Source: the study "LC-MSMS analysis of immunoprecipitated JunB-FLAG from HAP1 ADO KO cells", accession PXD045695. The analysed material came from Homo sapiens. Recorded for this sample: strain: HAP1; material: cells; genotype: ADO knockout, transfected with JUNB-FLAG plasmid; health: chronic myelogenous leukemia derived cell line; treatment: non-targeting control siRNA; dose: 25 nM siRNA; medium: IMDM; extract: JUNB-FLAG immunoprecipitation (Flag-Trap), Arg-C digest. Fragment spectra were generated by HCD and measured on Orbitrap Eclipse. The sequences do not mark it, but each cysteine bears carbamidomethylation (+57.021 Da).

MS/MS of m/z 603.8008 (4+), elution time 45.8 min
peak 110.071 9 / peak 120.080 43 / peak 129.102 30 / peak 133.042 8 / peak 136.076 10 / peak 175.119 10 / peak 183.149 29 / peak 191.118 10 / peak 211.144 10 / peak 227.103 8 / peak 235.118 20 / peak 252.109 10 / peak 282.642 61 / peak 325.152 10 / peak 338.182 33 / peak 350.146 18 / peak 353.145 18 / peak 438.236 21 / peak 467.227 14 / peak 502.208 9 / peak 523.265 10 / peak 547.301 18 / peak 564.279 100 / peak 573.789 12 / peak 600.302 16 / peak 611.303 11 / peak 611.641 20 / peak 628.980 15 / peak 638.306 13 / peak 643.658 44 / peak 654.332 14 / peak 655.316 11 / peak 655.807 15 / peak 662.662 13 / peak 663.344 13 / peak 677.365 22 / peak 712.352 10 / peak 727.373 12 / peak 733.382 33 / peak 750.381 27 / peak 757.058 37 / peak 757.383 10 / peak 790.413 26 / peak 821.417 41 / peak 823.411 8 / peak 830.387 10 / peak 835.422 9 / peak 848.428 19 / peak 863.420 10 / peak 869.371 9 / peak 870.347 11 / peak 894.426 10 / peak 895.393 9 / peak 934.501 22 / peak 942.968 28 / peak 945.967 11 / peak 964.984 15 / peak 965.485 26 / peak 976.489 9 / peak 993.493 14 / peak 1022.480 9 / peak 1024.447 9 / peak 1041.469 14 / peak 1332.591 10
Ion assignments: y1+ +R = 175.119, y2+ +Y = 338.182, y3+ +E = 467.227, y4+ +P = 564.279, y4++ = 282.642, y5+ +V = 663.344, y6+ +S = 750.381, y7+ +A = 821.417, y8+ +L = 934.501, y12++ = 677.365, y14++ +PE = 790.413, y16+++ +HD = 611.303, y17++ +P = 964.984, y17+++ = 643.658, y13-NH3++ = 733.382, b4-H2O+ = 353.145, b10-H2O+ = 1041.469, b13-H2O+ = 1332.591, b16-NH3++ = 823.411, int PI-CO = 183.149, int PI = 211.144, int PE = 227.103, int PH = 235.118, int PHD = 350.146, Imm-H = 110.071, Imm-F = 120.080, Imm-Y = 136.076, y16+++ iso1 = 611.641, y17++ iso1 = 965.485
Proposed peptide: EGSPIPHDPEFGSKLASVPEYR (high)
Monoisotopic mass: 2411.1757 Da; Precursor mass error: -0.7 ppm; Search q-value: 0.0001; Protein's organism: Homo sapiens; Observed mass: 2411.174 Da